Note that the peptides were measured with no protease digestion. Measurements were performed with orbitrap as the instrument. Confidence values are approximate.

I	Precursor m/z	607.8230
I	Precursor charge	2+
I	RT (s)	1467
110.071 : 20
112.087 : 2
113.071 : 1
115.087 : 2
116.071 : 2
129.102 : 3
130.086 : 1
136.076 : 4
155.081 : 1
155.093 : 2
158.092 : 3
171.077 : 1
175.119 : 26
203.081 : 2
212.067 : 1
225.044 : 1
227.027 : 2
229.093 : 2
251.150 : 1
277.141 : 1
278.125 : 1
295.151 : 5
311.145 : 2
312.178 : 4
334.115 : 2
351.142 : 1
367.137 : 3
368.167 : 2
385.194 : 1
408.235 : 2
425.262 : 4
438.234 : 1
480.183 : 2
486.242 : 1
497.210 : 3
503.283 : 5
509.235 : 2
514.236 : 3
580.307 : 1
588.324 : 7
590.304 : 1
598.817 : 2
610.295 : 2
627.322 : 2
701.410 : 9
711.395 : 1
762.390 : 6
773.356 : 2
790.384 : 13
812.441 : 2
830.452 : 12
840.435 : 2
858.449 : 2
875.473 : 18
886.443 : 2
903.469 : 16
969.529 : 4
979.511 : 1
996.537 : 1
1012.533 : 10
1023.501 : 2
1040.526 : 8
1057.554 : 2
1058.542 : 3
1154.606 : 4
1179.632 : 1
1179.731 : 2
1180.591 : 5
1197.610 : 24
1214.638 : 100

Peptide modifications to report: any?
No, none.

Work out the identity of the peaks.
y1+ +R: 175.119
y2+ +H: 312.178
y3+ +I: 425.262
y4+ +Y: 588.324
y5+ +L: 701.410
y6+ +E: 830.452
b2+ +NN: 229.093
b3+ +R: 385.194
b4+ +E: 514.236
b5+ +L: 627.322
b6+ +Y: 790.384
b7+ +I: 903.469
b8+ +H: 1040.526
y1-NH3+: 158.092
y2-NH3+: 295.151
y3-NH3+: 408.235
y6-H2O+: 812.441
y7-NH3+: 969.529
b2-NH3+: 212.067
b3-NH3+: 368.167
b4-NH3+: 497.210
b5-NH3+: 610.295
b6-NH3+: 773.356
b7-NH3+: 886.443
b8-NH3+: 1023.501
a4+: 486.242
a6+: 762.390
a7+: 875.473
a8+: 1012.533
precursor-H2O++: 598.817
precursor+: 1214.638
int. IH: 251.150
Imm-H: 110.071
Imm-R-NH3: 112.087
Imm-Y: 136.076

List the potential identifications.
NNRELYIHR - 0.99